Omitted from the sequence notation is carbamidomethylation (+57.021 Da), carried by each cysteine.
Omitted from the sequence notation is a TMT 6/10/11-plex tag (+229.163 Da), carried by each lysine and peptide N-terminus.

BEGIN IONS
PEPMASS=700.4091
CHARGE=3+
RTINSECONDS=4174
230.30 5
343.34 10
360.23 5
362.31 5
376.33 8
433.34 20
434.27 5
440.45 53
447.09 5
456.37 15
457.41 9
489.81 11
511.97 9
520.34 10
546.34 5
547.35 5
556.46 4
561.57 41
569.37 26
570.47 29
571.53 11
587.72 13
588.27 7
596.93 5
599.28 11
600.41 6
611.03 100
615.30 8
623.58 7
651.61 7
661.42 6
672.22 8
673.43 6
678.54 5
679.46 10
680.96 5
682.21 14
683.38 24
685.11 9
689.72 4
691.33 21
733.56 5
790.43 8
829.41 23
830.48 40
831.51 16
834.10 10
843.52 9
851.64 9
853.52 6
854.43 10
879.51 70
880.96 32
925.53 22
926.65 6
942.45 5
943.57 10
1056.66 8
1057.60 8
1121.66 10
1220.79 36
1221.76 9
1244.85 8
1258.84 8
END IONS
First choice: LLDPGEAPVVPVYSGK
Conf.: 99%
Also possible: -
Cleavages seen: 11 of 15
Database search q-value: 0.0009
Protein match: NFATC2-interacting protein (Nfatc2ip, O09130)
Species: Mus musculus
Neutral mass: 2098.205 Da
Interpreted peaks: b1 343.34 | y1 376.33 | y2 433.34 | y2 13C 434.27 | y6(2+) 440.45 | b2 456.37 | y7(2+) 489.81 | b8(2+) 511.97 | y3 520.34 | b9(2+) 561.57 | y9(2+) 587.72 | b10(2+) 611.03 | y10(2+) 623.58 | y4 683.38 | b13(2+) 790.43 | b14(2+) 834.10 | b15-H2O(2+) 853.52 | b6 854.43 | y6 879.51 | b7 925.53 | b7 13C 926.65 | b9 1121.66 | b10 1220.79 | b10 13C 1221.76

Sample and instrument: The sample under study is from Mus musculus. Digestion of the proteins employed trypsin. Note that the data were acquired on Orbitrap Eclipse with CID fragmentation. MS2 resolution: low (0.5 m/z tolerance).